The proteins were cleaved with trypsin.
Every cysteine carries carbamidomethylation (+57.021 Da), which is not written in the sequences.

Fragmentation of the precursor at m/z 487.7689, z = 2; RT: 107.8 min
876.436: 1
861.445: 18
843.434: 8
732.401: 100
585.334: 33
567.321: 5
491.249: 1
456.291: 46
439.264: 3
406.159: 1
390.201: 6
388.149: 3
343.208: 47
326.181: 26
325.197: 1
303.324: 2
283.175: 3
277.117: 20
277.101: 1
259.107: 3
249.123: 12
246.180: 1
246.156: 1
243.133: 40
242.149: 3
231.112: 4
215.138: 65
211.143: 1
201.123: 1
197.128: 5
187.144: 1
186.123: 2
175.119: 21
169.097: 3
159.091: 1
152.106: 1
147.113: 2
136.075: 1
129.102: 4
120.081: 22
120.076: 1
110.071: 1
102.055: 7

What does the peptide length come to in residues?
Number of residues: 8.

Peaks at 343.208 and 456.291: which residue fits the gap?
It works out to 113.083, which fits leucine or isoleucine (L/I) (residue mass 113.084).

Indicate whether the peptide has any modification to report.
No reportable modification.

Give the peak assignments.
102.055 (E immonium), 120.081 (F immonium), 169.097 (int(PA)), 175.119 (y1), 211.143 (int(IP)), 215.138 (a2), 243.133 (b2), 246.156 (y2), 249.123 (int(EF-CO)), 259.107 (int(EF-H2O)), 277.117 (int(EF)), 325.197 (y3-H2O), 326.181 (y3-NH3), 343.208 (y3), 388.149 (int(EFE-H2O)), 390.201 (b3), 406.159 (int(EFE)), 439.264 (y4-NH3), 456.291 (y4), 567.321 (y5-H2O), 585.334 (y5), 732.401 (y6), 843.434 (y7-H2O), 861.445 (y7)

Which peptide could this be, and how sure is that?
- LEFEIPAR	90%
- IEFEIPAR	10%